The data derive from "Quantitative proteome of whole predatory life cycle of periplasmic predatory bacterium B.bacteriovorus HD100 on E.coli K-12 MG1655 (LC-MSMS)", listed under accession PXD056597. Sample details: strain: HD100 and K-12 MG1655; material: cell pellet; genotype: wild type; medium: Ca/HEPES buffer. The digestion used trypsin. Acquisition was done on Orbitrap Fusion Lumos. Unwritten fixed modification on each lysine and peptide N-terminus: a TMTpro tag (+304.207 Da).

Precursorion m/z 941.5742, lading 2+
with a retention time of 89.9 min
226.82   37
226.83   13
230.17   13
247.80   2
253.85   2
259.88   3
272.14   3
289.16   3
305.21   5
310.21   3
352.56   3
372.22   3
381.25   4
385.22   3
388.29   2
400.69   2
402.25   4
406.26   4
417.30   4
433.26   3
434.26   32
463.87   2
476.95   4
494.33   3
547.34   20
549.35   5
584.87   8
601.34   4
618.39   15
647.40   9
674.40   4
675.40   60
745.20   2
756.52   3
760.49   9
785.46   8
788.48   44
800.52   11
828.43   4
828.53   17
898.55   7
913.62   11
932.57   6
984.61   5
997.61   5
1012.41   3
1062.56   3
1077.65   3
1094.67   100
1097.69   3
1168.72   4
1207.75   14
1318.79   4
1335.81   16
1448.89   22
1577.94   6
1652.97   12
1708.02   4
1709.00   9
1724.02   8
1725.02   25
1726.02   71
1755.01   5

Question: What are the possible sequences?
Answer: ELQIPVIALAQLNR
Reliability: almost certain

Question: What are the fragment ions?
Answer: y2 289.16 | y3 402.25 | y5 601.34 | y7 785.46 | y8 898.55 | y9 997.61 | y10 1094.67 | y11 1207.75 | y12 1335.81 | y13 1448.89 | b1 434.26 | b2 547.34 | b3 675.40 | b4 788.48 | b6 984.61 | b7 1097.69 | b8 1168.72 | b13 1708.02 | y2-NH3 272.14 | y3-NH3 385.22 | y10-NH3 1077.65 | y12-NH3 1318.79 | a1 406.26 | a3 647.40 | a4 760.49 | parent-H2O++ 932.57 | IPV internal 310.21 | PVIA internal 381.25 | PVIAL internal 494.33 | whole tag 305.21